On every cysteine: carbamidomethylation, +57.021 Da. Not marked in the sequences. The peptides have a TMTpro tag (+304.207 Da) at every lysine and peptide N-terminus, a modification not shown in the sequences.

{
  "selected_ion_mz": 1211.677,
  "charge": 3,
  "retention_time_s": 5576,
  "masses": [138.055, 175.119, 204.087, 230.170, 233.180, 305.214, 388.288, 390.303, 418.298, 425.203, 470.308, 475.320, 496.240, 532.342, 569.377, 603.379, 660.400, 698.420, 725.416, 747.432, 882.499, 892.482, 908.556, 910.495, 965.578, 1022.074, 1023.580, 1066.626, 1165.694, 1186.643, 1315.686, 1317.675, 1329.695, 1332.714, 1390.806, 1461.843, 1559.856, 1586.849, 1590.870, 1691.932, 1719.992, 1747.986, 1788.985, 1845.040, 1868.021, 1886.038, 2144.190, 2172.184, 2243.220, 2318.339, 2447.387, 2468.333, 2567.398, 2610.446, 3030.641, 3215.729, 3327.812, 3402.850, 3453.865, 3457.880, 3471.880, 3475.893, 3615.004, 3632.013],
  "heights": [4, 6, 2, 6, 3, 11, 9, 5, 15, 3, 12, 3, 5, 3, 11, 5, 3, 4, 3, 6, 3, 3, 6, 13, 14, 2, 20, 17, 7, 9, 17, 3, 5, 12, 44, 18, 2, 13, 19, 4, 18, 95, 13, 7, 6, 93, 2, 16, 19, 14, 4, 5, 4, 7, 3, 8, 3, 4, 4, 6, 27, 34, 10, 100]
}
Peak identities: 175.119 y1 +R | 470.308 y4 +PVV | 569.377 y5 +V | 698.420 y6 +E | 908.556 y8 +PI | 965.578 y9 +G | 1066.626 y10 +T | 1165.694 y11 +V | 1390.806 y13 +PQ | 1461.843 y14 +A | 1691.932 y16 +TE | 1788.985 y17 +P | 1886.038 y18 +P | 2318.339 y19 +K | 2447.387 y20 +E | 2610.446 y21 +Y | 3030.641 y25 | 3215.729 y28 +GGA | 418.298 b1 +I | 475.320 b2 +G | 532.342 b3 +G | 603.379 b4 +A | 660.400 b5 +G | 747.432 b6 +S | 910.495 b7 +Y | 1023.580 b8 +I | 1186.643 b9 +Y | 1315.686 b10 +E | 1747.986 b11 +K | 1845.040 b12 +P | 1022.074 b14²⁺ +PT | 2172.184 b15 +E | 2243.220 b16 +A | 2468.333 b18 +PQ | 2567.398 b19 +V | 1868.021 y18-H2O | 892.482 b7-H2O | 390.303 a1 | 882.499 a7 | 1719.992 a11 | 2144.190 a15 | 425.203 PPTE internal | 496.240 PPTEA internal | 725.416 YEK internal | 305.214 whole tag
Candidate sequences:
1) IGGAGSYIYEKPPTEAPQVTGPIEVPVVR 99%
Modified residues: only the fixed ones; Formula: C154[13C]14H268N36[15N]4O48; Calculated mass: 3632.0111 Da; Bond coverage: 24 of 28

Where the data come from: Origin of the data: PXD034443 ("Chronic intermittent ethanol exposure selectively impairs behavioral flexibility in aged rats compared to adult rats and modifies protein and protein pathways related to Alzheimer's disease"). Material from Rattus norvegicus was analysed. The digest was prepared with trypsin. The peptides were measured on Q Exactive HF.